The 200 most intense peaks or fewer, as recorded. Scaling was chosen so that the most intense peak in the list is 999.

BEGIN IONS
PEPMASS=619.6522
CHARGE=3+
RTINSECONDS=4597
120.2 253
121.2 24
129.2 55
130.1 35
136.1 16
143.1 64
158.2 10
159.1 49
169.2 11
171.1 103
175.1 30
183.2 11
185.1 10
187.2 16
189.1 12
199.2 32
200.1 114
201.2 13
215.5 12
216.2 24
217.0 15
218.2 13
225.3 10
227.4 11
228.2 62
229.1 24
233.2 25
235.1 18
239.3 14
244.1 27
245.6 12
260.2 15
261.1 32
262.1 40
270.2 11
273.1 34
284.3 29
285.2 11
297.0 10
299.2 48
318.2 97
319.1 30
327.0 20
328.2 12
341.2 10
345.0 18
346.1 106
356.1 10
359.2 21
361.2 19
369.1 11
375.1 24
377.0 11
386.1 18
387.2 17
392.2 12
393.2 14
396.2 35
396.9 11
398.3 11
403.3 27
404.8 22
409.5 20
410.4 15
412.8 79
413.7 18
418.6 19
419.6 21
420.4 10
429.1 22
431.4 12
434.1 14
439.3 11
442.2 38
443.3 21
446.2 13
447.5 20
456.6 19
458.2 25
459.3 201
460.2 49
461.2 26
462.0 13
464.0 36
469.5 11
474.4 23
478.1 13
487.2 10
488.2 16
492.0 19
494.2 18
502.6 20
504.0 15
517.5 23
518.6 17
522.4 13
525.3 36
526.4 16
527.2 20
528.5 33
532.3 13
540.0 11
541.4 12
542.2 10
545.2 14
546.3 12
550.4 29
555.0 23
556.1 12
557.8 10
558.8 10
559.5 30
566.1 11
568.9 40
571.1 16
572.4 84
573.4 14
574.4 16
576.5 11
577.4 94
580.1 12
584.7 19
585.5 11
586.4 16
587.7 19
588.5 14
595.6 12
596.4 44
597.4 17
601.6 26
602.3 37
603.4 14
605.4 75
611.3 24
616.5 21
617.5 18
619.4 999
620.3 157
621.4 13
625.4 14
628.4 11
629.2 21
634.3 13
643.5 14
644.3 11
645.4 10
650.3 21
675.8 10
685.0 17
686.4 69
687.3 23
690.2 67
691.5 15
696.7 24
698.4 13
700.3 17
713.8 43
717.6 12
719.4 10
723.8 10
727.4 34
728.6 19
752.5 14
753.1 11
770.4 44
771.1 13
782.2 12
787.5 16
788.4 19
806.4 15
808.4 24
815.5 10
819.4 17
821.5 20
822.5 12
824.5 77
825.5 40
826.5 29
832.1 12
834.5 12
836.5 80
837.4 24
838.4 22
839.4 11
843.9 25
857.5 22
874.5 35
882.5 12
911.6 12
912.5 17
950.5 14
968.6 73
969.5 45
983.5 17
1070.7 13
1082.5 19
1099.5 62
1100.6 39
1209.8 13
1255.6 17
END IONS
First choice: QLHVDGWFSTNILGNR
Est. probability: 0.99
Mods: none
Formula: C83H125N25O24
Monoisotopic mass: 1855.9329 Da
Matched intensity: 19%
Bonds covered: 9 of 15
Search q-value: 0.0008
Source protein: Inositol-3-phosphate synthase (BK022_13930, A0A1S1P4I2)
Position in protein: 245-260
Measured neutral mass: 1855.935 Da
Order taken from the database: Q1-V4, D5-G6, S9-T10, G14-N15
Peak labels:
y1 +R: 175.1
y3 +GN: 346.1
y4 +L: 459.3
y5 +I: 572.4
y6 +N: 686.4
y8 +ST: 874.5
y12++: 690.2
b6: 650.3
b7 +W: 836.5
b8 +F: 983.5
y4-NH3: 442.2
b10-H2O++ or y15+++: 577.4
imm. F: 120.2
imm. W: 159.1
y5 13C: 573.4
y6 13C: 687.3
b7 13C: 837.4

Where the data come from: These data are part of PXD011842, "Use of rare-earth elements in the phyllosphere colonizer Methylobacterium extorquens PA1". Species sampled: Methylorubrum extorquens PA1. Proteins were proteolysed with trypsin. The mass spectrometer used was Orbitrap Fusion, with HCD as the fragmentation method. Fragment masses are of low resolution, good to about 0.5 m/z.